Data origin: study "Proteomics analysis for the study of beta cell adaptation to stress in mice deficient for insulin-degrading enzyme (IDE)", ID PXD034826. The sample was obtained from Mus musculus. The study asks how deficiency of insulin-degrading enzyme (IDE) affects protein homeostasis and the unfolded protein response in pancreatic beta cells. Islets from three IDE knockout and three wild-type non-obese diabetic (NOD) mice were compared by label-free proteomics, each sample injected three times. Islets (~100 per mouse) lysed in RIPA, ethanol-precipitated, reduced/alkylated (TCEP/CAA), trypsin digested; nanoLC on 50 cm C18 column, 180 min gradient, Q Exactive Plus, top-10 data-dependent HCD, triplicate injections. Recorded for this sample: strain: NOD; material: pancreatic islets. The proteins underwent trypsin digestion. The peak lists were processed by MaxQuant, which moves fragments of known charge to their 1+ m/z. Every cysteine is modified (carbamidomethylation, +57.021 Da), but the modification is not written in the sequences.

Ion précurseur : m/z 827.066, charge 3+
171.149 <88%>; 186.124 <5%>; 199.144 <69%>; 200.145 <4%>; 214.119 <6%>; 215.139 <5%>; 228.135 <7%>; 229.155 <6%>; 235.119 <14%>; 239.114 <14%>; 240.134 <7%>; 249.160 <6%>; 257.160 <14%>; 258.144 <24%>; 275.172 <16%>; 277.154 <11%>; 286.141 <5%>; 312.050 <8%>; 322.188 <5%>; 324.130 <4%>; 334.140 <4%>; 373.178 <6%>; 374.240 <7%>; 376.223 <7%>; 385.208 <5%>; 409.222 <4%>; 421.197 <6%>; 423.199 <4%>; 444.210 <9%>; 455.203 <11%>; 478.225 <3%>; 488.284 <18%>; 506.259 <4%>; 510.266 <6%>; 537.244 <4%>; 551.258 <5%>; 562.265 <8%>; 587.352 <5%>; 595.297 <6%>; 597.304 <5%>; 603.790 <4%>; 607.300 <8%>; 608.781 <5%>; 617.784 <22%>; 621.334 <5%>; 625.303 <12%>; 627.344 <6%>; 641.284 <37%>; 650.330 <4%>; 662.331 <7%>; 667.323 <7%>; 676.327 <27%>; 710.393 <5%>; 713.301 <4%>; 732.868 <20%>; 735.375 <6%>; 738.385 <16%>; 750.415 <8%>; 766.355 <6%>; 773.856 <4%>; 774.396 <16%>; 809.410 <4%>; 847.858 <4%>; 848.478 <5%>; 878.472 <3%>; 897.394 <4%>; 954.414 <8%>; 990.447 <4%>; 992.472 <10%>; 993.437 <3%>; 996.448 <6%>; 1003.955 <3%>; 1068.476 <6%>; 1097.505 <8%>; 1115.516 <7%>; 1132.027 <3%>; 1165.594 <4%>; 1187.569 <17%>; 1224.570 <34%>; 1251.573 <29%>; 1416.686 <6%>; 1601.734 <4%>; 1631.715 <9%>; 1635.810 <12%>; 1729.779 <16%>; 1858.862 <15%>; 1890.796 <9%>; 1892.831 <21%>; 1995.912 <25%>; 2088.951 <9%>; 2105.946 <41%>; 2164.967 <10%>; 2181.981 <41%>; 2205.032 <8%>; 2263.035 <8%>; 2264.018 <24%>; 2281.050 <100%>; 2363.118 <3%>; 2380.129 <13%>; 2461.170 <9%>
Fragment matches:
275.172  y2 +QK
374.240  y3 +V
488.284  y4 +N
587.352  y5 +V
750.415  y6 +Y
878.472  y7 +Q
1187.569  y10 +GTE[Cation:Na]
1631.715  y14
1858.862  y16 +NL
1995.912  y17 +H
2181.981  y19 +GE
2281.050  y20 +V
2380.129  y21 +V
199.144  b2 +VV
621.334  b6
735.375  b7 +N
1601.734  b15
1729.779  b16 +Q
1892.831  b17 +Y
996.448  b18++ +V
2105.946  b19 +N
2205.032  b20 +V
257.160  y2-H2O
258.144  y2-NH3
2164.967  y19-NH3
2263.035  y20-H2O
2264.018  y20-NH3
1132.027  y20-H2O++
2363.118  y21-NH3
2088.951  b19-NH3
171.149  a2
186.124  internal-VN-CO
214.119  internal-VN
228.135  internal-NL
286.141  internal-VGE
324.130  internal-GEH
385.208  internal-VVGE
423.199  internal-VGEH
Top hit: VVVGEHNLSQNDGTEQYVNVQK with a sodium ion in place of a proton (+21.982 Da); the site is not settled
Match confidence: 0.90
Source protein: Chymotrypsin-like elastase family member 1 (Cela1, Q91X79)
Location: 81-102
Taxon: Mus musculus